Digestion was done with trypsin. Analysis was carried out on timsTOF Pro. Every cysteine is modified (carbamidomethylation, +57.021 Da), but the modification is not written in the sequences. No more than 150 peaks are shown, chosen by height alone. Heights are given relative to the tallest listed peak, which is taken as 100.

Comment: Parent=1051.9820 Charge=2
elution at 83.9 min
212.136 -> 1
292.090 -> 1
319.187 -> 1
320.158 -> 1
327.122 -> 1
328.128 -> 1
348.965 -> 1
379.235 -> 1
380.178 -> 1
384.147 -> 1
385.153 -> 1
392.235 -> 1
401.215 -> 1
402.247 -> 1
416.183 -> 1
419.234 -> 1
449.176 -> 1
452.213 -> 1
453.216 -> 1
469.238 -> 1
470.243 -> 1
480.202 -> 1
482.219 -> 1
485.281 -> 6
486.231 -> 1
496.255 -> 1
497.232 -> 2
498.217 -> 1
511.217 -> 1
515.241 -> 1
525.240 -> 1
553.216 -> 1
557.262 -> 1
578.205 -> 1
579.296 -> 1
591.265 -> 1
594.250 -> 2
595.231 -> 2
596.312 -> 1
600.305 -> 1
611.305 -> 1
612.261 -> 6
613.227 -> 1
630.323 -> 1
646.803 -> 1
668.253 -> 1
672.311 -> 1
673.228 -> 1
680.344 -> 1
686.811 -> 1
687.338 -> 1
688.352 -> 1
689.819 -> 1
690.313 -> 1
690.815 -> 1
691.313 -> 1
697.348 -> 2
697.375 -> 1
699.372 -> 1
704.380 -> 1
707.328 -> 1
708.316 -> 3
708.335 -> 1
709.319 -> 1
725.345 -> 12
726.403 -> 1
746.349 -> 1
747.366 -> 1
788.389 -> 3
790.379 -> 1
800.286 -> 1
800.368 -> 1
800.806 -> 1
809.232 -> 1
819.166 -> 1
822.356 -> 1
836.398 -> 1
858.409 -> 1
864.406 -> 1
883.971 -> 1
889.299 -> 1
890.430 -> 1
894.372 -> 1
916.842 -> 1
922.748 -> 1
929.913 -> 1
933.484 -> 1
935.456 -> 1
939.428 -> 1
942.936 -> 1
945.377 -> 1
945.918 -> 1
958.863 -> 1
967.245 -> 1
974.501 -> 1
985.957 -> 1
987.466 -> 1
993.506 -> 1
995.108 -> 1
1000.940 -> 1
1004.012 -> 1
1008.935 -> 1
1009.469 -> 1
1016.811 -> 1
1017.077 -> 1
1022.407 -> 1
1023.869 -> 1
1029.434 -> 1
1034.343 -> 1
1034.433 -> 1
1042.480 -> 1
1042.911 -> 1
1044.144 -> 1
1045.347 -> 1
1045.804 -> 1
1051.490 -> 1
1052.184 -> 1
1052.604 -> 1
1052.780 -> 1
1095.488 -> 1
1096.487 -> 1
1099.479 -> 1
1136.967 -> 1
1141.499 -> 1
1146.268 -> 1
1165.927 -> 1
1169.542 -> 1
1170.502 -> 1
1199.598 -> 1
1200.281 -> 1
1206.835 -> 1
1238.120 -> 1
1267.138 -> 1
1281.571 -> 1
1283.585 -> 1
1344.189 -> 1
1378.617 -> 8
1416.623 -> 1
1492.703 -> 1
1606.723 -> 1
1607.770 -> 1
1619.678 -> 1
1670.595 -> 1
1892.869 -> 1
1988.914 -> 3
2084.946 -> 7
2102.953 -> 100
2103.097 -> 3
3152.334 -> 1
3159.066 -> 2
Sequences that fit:
  NPDGLDLPWCFTSDPNVR (confidence 0.90)
PTMs: only the fixed ones
Intensity explained: 72%
Bonds covered: 12 of 17
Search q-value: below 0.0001
Residues the ladder does not order: P2-G4, P15-R18
Marked peaks: 485.281 [y4], 600.305 [y5 +D], 687.338 [y6 +S], 788.389 [y7 +T], 935.456 [y8 +F], 1095.488 [y9 +C], 1281.571 [y10 +W], 1378.617 [y11 +P], 689.819 [y11²⁺], 746.349 [y12²⁺ +L], 1606.723 [y13 +D], 1988.914 [y17], 384.147 [b4], 497.232 [b5 +L], 612.261 [b6 +D], 725.345 [b7 +L], 1416.623 [b12], 985.957 [y17-H2O²⁺], 594.250 [b6-H2O], 595.231 [b6-NH3], 707.328 [b7-H2O], 708.316 [b7-NH3], 469.238 [a5], 697.348 [a7], 2102.953 [precursor], 498.217 [internal-PDGLD], 611.305 [internal-PDGLDL], 709.319 [b7-NH3 13C], 1096.487 [y9 13C]